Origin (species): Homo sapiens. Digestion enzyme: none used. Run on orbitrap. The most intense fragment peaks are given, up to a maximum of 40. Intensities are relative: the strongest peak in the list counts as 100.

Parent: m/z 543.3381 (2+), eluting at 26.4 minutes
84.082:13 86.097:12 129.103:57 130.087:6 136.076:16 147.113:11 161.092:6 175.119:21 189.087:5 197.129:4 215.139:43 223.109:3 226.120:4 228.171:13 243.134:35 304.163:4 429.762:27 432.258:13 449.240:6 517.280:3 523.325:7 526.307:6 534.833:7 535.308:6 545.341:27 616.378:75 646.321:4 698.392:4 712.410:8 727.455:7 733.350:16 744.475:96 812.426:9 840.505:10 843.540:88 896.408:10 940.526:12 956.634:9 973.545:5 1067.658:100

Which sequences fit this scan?
EIVKAIKER
Reliability: 0.99
Competing matches: none

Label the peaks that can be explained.
84.082 imm. K-NH3 | 86.097 imm. L/I | 175.119 y1 | 215.139 a2 | 228.171 int VK | 243.134 b2 | 304.163 y2 | 432.258 y3 | 523.325 b5-H2O | 545.341 y4 | 616.378 y5 | 727.455 y6-NH3 | 744.475 y6 | 843.540 y7 | 956.634 y8

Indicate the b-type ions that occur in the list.
b2.